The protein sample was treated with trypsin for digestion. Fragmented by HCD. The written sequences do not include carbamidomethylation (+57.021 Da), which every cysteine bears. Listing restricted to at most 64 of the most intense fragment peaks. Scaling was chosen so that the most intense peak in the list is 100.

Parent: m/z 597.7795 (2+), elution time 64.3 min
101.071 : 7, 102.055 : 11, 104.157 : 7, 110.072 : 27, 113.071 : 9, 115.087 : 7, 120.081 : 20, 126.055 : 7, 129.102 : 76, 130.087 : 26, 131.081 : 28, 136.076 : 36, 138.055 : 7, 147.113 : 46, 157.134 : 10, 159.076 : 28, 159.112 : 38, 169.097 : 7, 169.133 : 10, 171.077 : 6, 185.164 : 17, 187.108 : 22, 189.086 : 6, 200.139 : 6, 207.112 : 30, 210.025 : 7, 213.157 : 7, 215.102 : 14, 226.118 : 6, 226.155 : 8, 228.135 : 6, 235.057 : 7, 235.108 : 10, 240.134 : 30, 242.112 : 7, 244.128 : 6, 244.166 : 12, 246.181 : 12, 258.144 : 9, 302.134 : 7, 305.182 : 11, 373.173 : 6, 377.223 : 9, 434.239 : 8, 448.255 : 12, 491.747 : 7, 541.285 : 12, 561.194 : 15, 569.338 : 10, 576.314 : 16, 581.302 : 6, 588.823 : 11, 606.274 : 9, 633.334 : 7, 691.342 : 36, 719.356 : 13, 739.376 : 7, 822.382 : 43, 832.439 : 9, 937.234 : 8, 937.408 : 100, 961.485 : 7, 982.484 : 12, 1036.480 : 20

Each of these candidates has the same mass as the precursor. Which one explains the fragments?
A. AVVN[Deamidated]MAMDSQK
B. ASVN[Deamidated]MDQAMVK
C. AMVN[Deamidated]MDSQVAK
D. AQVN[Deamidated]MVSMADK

Option B. Matched b and y ions per candidate: 1 for A, 12 for B, 1 for C and 1 for D.

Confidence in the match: 0.99
Interpreted peaks: 101.07 immonium Q | 129.10 y1-18 | 130.09 y1-17 | 131.08 a2 | 147.11 y1 | 159.08 b2 | 159.11 internal-SV-28 | 169.10 internal-SV-18 | 187.11 internal-SV | 215.10 internal-VN[Deamidated] | 240.13 b3-18 | 246.18 y2 | 258.14 b3 | 302.13 internal-SVN[Deamidated] | 373.17 b4 | 377.22 y3 | 448.26 y4 | 576.31 y5 | 691.34 y6 | 822.38 y7 | 937.41 y8 | 1036.48 y9